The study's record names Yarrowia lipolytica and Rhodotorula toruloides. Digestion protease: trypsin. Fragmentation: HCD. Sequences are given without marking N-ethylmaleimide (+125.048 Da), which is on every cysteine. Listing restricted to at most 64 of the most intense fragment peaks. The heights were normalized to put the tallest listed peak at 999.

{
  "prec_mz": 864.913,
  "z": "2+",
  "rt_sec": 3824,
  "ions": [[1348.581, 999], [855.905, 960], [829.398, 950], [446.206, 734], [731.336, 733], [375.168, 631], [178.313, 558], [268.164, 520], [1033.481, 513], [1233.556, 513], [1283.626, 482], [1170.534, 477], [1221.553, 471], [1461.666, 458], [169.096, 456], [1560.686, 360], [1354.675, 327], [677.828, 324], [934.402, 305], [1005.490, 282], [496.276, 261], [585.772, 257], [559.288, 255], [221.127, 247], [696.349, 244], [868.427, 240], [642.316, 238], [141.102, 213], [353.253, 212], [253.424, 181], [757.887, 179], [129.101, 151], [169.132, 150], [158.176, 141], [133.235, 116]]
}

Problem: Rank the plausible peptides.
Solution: APVLDCHTAHIACK
Probability: 0.99
Alternatives: none close

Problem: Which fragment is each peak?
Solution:
129.10 → y1-H2O
141.10 → a2
169.10 → b2
268.16 → b3
375.17 → y2
446.21 → y3
496.28 → b5
559.29 → y4
585.77 → b10++
642.32 → b11++
677.83 → b12++
696.35 → y5
731.34 → y11++
829.40 → y13++
855.91 → prec-H2O++
868.43 → y7
1005.49 → y8
1033.48 → b9
1170.53 → b10
1233.56 → y9
1283.63 → b11
1348.58 → y10
1354.68 → b12
1461.67 → y11

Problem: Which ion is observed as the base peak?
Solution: m/z: 1348.581 | Ion: y10 | Description: the last 10 residues (DCHTAHIACK), charge 1+

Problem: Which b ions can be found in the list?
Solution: b2, b3, b5, b9, b10, b11 and b12.

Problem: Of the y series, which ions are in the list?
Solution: y2, y3, y4, y5, y7, y8, y9, y10, y11 and y13.

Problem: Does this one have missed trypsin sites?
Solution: Missed sites: 0.